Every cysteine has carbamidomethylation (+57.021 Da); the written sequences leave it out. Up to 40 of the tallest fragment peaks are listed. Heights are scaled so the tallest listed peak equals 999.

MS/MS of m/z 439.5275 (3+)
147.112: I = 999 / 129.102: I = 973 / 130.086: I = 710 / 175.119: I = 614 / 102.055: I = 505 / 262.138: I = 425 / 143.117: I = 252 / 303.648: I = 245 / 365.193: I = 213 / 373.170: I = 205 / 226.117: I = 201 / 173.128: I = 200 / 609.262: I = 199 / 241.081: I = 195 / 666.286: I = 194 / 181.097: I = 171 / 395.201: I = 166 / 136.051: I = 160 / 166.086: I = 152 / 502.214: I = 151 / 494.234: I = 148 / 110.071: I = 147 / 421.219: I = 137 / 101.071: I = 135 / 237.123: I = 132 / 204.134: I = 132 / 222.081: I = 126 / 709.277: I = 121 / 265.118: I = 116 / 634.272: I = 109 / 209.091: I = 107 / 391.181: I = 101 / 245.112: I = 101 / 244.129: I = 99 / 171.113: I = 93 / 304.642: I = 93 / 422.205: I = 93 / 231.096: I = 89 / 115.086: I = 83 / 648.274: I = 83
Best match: QPREDGNEEDK (almost certain)
Molecular formula: C51H81N17O24 | Intensity explained: 62% | Protein match: Y-box-binding protein 1 (YBX1, P67809) | Residues: 254-264 | Observed mass: 1315.561 Da
Peak identities:
147.112: I = 999 (y1) / 129.102: I = 973 (y1-H2O) / 130.086: I = 710 (y1-NH3) / 175.119: I = 614 (n/a) / 102.055: I = 505 (imm. E) / 262.138: I = 425 (y2) / 143.117: I = 252 (n/a) / 303.648: I = 245 (n/a) / 365.193: I = 213 (b3-NH3) / 373.170: I = 205 (y3-H2O) / 226.117: I = 201 (b2) / 173.128: I = 200 (n/a) / 609.262: I = 199 (b5-NH3) / 241.081: I = 195 (n/a) / 666.286: I = 194 (b6-NH3) / 181.097: I = 171 (n/a) / 395.201: I = 166 (n/a) / 136.051: I = 160 (n/a) / 166.086: I = 152 (n/a) / 502.214: I = 151 (y4-H2O) / 494.234: I = 148 (b4-NH3) / 110.071: I = 147 (n/a) / 421.219: I = 137 (n/a) / 101.071: I = 135 (a1) / 237.123: I = 132 (n/a) / 204.134: I = 132 (n/a) / 222.081: I = 126 (n/a) / 709.277: I = 121 (n/a) / 265.118: I = 116 (n/a) / 634.272: I = 109 (y5) / 209.091: I = 107 (b2-NH3) / 391.181: I = 101 (y3) / 245.112: I = 101 (y2-NH3) / 244.129: I = 99 (y2-H2O) / 171.113: I = 93 (n/a) / 304.642: I = 93 (b5-H2O++) / 422.205: I = 93 (n/a) / 231.096: I = 89 (n/a) / 115.086: I = 83 (n/a) / 648.274: I = 83 (n/a)

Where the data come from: Species listed for the study: Caenorhabditis elegans and Homo sapiens. The proteins underwent trypsin digestion. Peptides were fragmented with HCD and the spectra were recorded on Q Exactive HF.